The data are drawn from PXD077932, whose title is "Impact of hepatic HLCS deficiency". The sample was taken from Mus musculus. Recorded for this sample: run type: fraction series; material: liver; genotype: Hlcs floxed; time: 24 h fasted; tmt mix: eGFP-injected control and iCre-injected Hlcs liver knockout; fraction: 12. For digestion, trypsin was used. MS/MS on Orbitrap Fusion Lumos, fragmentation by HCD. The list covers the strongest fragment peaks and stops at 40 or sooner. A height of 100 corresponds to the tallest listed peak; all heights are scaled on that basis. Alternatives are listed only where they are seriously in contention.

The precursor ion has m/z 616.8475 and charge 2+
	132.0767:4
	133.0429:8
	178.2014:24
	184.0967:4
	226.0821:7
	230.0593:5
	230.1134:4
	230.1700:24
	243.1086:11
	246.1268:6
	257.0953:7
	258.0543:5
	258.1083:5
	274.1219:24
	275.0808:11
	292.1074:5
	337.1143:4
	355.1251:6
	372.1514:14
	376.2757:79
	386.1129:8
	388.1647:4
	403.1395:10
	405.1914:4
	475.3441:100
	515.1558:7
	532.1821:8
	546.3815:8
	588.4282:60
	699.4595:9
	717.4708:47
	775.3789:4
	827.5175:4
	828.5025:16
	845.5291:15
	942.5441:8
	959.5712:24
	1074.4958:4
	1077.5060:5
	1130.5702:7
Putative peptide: IC(cam)NQEIVK(tmt)
Certainty: secure
PTMs: carbamidomethylation on C2 and a TMT 6/10/11-plex tag on K8 | Molecular formula: C50[13C]4H94N13[15N]O16S | Error: +0.6 ppm | Bonds covered: 6 of 7 | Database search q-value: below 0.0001 | Taxon: Mus musculus | Observed mass: 1231.680 Da
Fragment matches:
	132.0767:4 [?]
	133.0429:8 [Imm-C(cam)]
	178.2014:24 [?]
	184.0967:4 [?]
	226.0821:7 [?]
	230.0593:5 [?]
	230.1134:4 [QE-28 internal]
	230.1700:24 [intact tag]
	243.1086:11 [NQ internal]
	246.1268:6 [a2]
	257.0953:7 [?]
	258.0543:5 [?]
	258.1083:5 [QE internal]
	274.1219:24 [b2]
	275.0808:11 [C(cam)N internal]
	292.1074:5 [?]
	337.1143:4 [?]
	355.1251:6 [?]
	372.1514:14 [NQE internal]
	376.2757:79 [y1]
	386.1129:8 [?]
	388.1647:4 [b3]
	403.1395:10 [C(cam)NQ internal]
	405.1914:4 [?]
	475.3441:100 [y2]
	515.1558:7 [?]
	532.1821:8 [C(cam)NQE internal]
	546.3815:8 [?]
	588.4282:60 [y3]
	699.4595:9 [y4-18]
	717.4708:47 [y4]
	775.3789:4 [?]
	827.5175:4 [y5-18]
	828.5025:16 [y5-17]
	845.5291:15 [y5]
	942.5441:8 [y6-17]
	959.5712:24 [y6]
	1074.4958:4 [?]
	1077.5060:5 [?]
	1130.5702:7 [?]